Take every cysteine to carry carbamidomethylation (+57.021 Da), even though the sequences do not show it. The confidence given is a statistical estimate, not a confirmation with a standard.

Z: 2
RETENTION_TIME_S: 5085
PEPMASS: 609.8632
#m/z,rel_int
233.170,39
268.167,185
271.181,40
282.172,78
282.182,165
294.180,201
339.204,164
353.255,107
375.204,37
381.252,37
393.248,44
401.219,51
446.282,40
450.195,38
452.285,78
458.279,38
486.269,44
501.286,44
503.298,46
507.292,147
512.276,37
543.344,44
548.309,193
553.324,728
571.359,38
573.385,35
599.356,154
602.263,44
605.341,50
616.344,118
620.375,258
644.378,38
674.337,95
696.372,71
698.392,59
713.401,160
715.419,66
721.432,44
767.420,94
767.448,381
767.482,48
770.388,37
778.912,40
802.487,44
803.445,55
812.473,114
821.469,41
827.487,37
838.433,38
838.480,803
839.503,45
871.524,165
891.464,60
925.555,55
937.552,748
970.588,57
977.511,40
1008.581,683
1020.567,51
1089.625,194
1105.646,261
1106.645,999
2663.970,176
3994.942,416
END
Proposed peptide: LPAVAFLNVFK - 99%
Modified residues: none
Theoretical neutral mass: 1217.7172 Da
Precursor error: -4.4 ppm
Bond coverage: 9 of 10
Measured neutral mass: 1217.712 Da
Assignments: y2 (294.180), y3 (393.248), y4 (507.292), y5 (620.375), y6 (767.448), y7 (838.480), y8 (937.552), y9 (1008.581), y10 (1105.646), y10^2 (553.324), b3 (282.182), b4 (381.252), b5 (452.285), b6 (599.356), b9 (925.555), y7-NH3 (821.469), a4 (353.255), a6 (571.359), int. PAV (268.167), int. PAVA (339.204), int. FLN (375.204), int. PAVAF (486.269)

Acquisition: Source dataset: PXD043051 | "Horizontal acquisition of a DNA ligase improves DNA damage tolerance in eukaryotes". The biological source of the sample is Adineta vaga. The sample: material: whole animal soluble protein extract. Enzyme used for proteolysis: trypsin. The peptides were measured on timsTOF Pro.